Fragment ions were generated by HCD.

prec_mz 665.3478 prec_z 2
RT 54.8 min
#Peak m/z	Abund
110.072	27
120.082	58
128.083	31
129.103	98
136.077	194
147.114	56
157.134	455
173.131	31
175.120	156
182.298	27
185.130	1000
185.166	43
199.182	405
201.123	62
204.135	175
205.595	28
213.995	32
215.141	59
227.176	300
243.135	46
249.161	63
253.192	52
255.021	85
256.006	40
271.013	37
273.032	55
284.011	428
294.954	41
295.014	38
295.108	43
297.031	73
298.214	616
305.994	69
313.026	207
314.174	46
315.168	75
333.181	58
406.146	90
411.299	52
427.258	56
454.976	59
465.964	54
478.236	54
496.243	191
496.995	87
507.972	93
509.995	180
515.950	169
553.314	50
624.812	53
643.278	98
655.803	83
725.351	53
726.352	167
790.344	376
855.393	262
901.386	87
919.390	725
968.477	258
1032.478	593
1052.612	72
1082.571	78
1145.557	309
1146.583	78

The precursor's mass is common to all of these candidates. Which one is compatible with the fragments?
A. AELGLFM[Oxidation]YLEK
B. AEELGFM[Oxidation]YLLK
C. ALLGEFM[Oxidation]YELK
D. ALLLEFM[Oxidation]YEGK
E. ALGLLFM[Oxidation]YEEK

Chosen: D (ALLLEFM[Oxidation]YEGK).

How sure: 99%
Peaks accounted for: y1 147.114; y2 204.135; y3 333.181; y4 496.243; y5 643.278; y6 790.344; y7 919.390; y8 1032.478; y9 1145.557; b2 185.130; b3 298.214; b4 411.299; y1-H2O 129.103; y3-H2O 315.168; y4-H2O 478.236; y6-CH4SO 726.352; y7-CH4SO 855.393; y7-H2O 901.386; y8-CH4SO 968.477; a2 157.134; int. LL-CO 199.182; int. LE-CO 215.141; int. LL 227.176; int. LE 243.135; imm F 120.082; imm Y 136.077